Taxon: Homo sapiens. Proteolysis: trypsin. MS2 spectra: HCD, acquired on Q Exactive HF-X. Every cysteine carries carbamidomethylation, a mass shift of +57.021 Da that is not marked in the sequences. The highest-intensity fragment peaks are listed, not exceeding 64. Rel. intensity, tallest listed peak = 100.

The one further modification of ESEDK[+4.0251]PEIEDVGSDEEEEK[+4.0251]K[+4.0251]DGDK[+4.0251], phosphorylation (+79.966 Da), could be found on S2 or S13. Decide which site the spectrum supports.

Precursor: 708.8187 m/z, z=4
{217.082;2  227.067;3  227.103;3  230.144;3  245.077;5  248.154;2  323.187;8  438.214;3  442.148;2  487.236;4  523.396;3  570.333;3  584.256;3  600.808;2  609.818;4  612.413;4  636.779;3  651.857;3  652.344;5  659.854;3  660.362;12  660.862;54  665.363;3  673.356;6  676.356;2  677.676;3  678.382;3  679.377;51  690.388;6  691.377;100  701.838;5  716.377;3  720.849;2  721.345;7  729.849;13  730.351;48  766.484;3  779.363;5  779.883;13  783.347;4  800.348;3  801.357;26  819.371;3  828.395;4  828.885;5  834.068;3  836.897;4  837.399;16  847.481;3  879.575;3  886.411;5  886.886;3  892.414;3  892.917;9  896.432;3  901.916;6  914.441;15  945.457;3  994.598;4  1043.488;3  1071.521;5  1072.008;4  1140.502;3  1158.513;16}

The modification is on S13: ESEDK[+4.0251]PEIEDVGS[+79.9663]DEEEEK[+4.0251]K[+4.0251]DGDK[+4.0251]. With the modification on S13 there is a fit to b2 at 217.082 and b7 at 819.371; with it on S2 there is not.

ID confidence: very strong, 99%
Assigned peaks: 217.082 is b2, 248.154 is y2-H2O, 323.187 is y3, 438.214 is y4, 570.333 is y5, 584.256 is PEIED internal, 600.808 is y10-H2O++, 609.818 is y10++, 701.838 is y12-H3PO4++, 730.351 is y13-H3PO4++, 779.883 is y14-H3PO4++, 801.357 is b7-H2O, 819.371 is b7, 837.399 is y15-H3PO4++, 901.916 is y16-H3PO4++, 914.441 is b8-H2O, 1043.488 is b9-H2O, 1071.521 is y19-H3PO4++, 1158.513 is b10-H2O